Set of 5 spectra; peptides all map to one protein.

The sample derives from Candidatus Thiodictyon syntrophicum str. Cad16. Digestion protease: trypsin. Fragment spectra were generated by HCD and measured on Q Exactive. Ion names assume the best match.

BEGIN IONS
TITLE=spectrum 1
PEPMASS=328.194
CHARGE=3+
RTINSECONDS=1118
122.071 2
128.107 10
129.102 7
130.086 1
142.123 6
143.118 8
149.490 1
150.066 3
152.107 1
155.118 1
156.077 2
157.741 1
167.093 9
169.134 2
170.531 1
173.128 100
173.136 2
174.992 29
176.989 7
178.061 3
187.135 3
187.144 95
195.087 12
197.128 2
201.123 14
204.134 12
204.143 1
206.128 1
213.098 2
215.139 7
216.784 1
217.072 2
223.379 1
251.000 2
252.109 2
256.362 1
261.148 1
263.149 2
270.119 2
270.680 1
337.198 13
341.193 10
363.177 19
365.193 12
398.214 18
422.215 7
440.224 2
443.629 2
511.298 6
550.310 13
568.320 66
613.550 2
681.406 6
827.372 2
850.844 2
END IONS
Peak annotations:
204.134 → y2
341.193 → y3
398.214 → y4
511.298 → y5
568.320 → y6
681.406 → y7
201.123 → b2
129.102 → y1-H2O
130.086 → y1-NH3
173.128 → a2
167.093 → int(GH-CO)
187.144 → int(TI-CO)
195.087 → int(GH)
197.128 → int(TI-H2O)
215.139 → int(TI)
252.109 → int(GHG)
365.193 → int(GIGH)
Putative peptide: TVTIGIGHGK
How sure: 99%

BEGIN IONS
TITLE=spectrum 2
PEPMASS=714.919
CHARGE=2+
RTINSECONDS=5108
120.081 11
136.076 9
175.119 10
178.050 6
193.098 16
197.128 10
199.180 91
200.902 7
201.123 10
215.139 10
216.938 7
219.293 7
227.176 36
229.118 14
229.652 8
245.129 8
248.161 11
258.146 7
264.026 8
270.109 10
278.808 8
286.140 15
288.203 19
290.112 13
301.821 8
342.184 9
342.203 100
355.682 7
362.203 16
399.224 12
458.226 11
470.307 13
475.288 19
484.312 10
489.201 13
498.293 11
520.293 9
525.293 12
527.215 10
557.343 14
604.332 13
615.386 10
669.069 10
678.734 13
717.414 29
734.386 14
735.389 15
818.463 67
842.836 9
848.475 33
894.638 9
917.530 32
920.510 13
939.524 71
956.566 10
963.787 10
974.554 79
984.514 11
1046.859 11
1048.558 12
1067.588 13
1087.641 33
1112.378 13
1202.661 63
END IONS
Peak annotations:
248.161 → y2
362.203 → y3
475.288 → y4
604.332 → y5
717.414 → y6
818.463 → y7
917.530 → y8
974.554 → y9
1087.641 → y10
1202.661 → y11
227.176 → b2
342.203 → b3
199.180 → a2
197.128 → int(TL-H2O)
201.123 → int(VT)
215.139 → int(TL)
229.118 → int(LD)
258.146 → int(GVT)
286.140 → int(DLG)
399.224 → int(LDLG)
458.226 → int(ELNT)
Putative peptide: ILDLGVTLELNTK
How sure: 99%

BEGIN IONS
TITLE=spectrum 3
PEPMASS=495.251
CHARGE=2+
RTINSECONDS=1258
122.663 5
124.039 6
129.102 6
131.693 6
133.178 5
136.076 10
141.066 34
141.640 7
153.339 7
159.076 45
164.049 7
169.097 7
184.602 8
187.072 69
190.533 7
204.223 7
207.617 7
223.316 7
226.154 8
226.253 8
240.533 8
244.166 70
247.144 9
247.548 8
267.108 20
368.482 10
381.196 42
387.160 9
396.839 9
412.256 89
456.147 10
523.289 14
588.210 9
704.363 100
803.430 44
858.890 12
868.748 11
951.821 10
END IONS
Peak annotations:
244.166 → y2
412.256 → y4
704.363 → y6
803.430 → y7
187.072 → b2
129.102 → y1-H2O
226.154 → y2-H2O
523.289 → y5-H2O
159.076 → a2
169.097 → int(PA)
136.076 → Y immonium
Putative peptide: GEVYEPAPK
How sure: 99%

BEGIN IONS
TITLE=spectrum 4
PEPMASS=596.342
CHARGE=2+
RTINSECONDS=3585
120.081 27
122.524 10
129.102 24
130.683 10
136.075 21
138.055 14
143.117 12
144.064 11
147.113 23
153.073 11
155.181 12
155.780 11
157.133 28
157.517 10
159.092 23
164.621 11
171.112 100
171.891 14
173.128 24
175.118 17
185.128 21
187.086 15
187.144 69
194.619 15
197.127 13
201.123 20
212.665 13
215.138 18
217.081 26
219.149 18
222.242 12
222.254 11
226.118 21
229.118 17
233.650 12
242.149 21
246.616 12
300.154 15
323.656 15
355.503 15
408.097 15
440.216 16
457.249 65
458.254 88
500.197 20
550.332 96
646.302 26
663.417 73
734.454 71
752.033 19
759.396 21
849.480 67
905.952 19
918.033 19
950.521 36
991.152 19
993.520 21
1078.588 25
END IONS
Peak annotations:
175.118 → y1
550.332 → y4
663.417 → y5
734.454 → y6
849.480 → y7
950.521 → y8
1078.588 → y10
171.112 → b2
242.149 → b3
440.216 → b5-H2O
143.117 → a2
300.154 → int(DAI)
136.075 → Y immonium
Putative peptide: LGATDAIIVYR
How sure: 99%

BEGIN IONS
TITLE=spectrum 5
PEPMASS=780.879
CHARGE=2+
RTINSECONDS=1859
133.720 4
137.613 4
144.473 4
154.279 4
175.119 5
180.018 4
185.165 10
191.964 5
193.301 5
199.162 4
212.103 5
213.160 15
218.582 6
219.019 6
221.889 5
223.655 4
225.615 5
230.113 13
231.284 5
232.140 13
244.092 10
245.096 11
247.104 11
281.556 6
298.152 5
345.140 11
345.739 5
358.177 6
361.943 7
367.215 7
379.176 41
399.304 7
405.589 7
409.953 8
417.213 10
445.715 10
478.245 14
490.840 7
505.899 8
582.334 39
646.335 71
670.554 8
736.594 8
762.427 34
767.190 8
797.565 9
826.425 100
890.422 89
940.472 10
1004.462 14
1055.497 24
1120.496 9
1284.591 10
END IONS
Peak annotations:
175.119 → y1
232.140 → y2
379.176 → y3
478.245 → y4
646.335 → y6
890.422 → y8
445.715 → y8++
1004.462 → y9
213.160 → b2
582.334 → y6-CH4SO
826.425 → y8-CH4SO
940.472 → y9-CH4SO
1055.497 → y10-CH4SO
185.165 → a2
345.140 → int(TQD)
Putative peptide: VLTQDNPM(ox)PAVM(ox)GR
How sure: 99%

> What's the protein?
Glutamate synthase (THSYN_07090, A0A2K8U5A5).

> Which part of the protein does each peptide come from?
VLTQDNPMPAVMGR (64-77), ILDLGVTLELNTK (184-196), LGATDAIIVYR (275-285), TVTIGIGHGK (401-410), GEVYEPAPK (422-430).

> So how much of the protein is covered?
11% coverage, from 57 of 542 residues.